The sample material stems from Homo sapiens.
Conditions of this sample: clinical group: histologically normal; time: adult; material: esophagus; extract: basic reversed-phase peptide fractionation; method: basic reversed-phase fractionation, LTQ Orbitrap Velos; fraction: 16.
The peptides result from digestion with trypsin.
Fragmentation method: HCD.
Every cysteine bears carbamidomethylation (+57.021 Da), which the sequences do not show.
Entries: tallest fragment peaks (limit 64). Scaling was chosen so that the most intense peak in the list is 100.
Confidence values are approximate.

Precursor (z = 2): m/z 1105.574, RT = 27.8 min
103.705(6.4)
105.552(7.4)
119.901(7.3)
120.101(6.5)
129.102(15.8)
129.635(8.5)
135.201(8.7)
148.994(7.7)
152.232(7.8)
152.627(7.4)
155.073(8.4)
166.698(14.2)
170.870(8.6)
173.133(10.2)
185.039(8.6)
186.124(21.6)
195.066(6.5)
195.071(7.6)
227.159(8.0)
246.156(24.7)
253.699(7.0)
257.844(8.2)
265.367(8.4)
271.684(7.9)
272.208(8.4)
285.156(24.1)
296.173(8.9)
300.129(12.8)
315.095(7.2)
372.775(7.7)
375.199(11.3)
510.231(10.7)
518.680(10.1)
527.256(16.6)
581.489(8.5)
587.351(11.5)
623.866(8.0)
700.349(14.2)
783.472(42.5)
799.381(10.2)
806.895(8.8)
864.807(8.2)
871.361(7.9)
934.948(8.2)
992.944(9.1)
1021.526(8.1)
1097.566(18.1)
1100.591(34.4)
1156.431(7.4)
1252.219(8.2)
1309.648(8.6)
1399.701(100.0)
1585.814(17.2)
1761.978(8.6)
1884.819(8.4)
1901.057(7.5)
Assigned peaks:
mz,ion
186.124,int(GK)
246.156,y2
285.156,b3
300.129,int(NAN)
375.199,y3
510.231,b6-NH3
527.256,b6
587.351,y5
700.349,y13++
783.472,y7
1100.591,y10
1399.701,y13
Interpretation: AVNANGVGKPSDTSEPVLVEAR
Confidence: fairly confident
Molecular formula: C93H156N28O34
Theoretical neutral mass: 2209.1339 Da
Cleavages seen: 8 of 21
Protein: Myomesin-2 (MYOM2, P54296)
Taxon: Homo sapiens
Neutral mass: 2209.133 Da
Order not fixed by the main ion series: A1-N3, A4-G6, V7-K9, P10-D12, T13-E15, P16-V17, L18-V19, A21-R22